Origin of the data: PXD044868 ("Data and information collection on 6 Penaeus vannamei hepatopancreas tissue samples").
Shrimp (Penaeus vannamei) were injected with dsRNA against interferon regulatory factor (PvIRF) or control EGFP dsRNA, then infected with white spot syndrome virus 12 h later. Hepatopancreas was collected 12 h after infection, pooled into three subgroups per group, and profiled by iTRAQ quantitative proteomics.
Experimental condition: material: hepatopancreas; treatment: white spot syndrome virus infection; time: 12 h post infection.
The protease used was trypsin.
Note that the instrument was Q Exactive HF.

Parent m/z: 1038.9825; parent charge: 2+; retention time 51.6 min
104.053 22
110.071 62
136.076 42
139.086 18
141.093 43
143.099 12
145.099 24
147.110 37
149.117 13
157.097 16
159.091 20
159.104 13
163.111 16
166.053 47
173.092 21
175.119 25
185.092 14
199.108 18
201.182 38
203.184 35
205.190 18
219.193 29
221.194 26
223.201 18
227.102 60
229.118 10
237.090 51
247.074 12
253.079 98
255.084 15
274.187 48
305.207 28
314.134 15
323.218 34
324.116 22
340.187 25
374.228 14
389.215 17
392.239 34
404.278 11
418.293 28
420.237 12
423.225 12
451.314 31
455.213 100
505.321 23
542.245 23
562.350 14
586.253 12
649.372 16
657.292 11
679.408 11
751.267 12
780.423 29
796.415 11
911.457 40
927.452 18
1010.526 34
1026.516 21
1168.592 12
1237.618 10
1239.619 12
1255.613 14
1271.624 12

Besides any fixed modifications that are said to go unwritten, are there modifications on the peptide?
Yes, it bears an iTRAQ 8-plex tag on the N-terminus and oxidation on M17.

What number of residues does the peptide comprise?
17 residues long.

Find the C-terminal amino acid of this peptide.
That is methionine (M).

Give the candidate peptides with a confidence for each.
{"[+304.2054]-SIGSMMVGTSPELDMAM[+15.9949]": "98%"}

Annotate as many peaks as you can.
455.213: int PELD
237.090: y2+
166.053: y1+
911.457: b6+
392.239: b1+
1010.526: b7+
780.423: b5+
340.187: int PEL
505.321: b2+
104.053: Imm-M
173.092: y2-CH4SO+
649.372: b4+
314.134: int SPE
562.350: b3+
1255.613: b10+
586.253: int PELDM
1168.592: b9+
1237.618: b10-H2O+

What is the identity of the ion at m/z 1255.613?
The ion observed at m/z 1255.613 is b10+. It represents the first 10 residues (SIGSMMVGTS), charge 1+.

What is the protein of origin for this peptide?
Endoribonuclease-like protein (C7M84_000958, A0A423TV46), residues 296 to 312.